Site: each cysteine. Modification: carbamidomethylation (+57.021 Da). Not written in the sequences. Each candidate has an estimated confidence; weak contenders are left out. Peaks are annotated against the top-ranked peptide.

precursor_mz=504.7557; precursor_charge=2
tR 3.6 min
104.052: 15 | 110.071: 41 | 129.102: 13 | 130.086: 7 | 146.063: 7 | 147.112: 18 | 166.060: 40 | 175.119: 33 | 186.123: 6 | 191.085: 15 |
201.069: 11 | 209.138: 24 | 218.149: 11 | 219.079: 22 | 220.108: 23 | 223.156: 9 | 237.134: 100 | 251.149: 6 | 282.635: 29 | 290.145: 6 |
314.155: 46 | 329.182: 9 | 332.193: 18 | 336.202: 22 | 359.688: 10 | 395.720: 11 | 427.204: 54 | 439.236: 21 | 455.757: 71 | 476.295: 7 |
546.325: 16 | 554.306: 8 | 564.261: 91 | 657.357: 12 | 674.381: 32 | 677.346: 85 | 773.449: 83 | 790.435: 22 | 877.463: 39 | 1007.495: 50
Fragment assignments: y1 +R at 175.119 | y2 +D at 290.145 | y3 +H at 427.204 | y4 +H at 564.261 | y4 2+ at 282.635 | y5 +L at 677.346 | y6 +I at 790.435 | y6 2+ at 395.720 | y7 +S at 877.463 | y7 2+ at 439.236 | b2 +MS at 219.079 | b2-H2O at 201.069 | b3-H2O at 314.155 | a2 at 191.085 | internal LH-CO at 223.156 | internal LH at 251.149 | imm M at 104.052 | imm H at 110.071
Peptide: MSILHHDR - very strong, 99%
PTMs: none; Elemental formula: C42H69N15O12S; Calculated mass: 1007.4971 Da; Mass error: -0.2 ppm; Bond coverage: 7 of 7; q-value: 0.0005

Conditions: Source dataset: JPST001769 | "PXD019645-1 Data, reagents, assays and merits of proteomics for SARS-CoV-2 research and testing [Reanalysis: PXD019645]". The proteins had been digested by trypsin. Measured on Orbitrap Fusion Lumos.